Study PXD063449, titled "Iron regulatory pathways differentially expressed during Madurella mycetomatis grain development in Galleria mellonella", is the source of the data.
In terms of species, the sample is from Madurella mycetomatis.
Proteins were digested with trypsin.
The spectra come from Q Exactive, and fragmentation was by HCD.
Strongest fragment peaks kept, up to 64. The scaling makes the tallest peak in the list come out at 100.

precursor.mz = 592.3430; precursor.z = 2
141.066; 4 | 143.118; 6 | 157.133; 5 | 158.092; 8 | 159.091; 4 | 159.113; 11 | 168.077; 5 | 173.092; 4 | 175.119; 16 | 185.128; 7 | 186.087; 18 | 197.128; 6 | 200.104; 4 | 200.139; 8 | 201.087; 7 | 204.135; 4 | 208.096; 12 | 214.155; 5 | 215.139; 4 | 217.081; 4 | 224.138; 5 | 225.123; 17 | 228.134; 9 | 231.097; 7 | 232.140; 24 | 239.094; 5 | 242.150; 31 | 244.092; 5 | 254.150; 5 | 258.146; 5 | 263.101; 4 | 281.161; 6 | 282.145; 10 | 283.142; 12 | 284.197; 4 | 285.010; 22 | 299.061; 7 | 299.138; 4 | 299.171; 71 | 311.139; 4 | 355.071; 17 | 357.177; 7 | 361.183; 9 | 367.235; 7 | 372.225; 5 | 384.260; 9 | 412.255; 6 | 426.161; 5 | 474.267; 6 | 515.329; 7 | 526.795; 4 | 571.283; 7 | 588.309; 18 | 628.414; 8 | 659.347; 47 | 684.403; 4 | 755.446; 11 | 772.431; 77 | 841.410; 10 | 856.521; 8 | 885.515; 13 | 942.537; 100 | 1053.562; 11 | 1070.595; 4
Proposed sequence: LQGIIANIEGR
Certainty: confident
Elemental formula: C51H90N16O16
Monoisotopic mass: 1182.6721 Da
Mass error: -0.5 ppm
Share of listed intensity explained: 70%
Cleavages seen: 10 of 10
From protein: Adenylate kinase (ADK1, A0A175WAX1)
Species: Madurella mycetomatis
Residues whose order the peaks leave open: none
Peak annotations:
157.133	int IA-CO
158.092	y1-NH3
175.119	y1
185.128	int IA
186.087	int QG
200.139	int NI-CO
214.155	a2
224.138	b2-H2O
225.123	b2-NH3
228.134	int NI
232.140	y2
242.150	b2
281.161	b3-H2O
282.145	b3-NH3
284.197	int GII
299.171	b3
357.177	int NIE
361.183	y3
384.260	a4
412.255	b4
474.267	y4
526.795	y10-H2O^2
571.283	y5-NH3
588.309	y5
659.347	y6
772.431	y7
885.515	y8
942.537	y9
1053.562	y10-NH3
1070.595	y10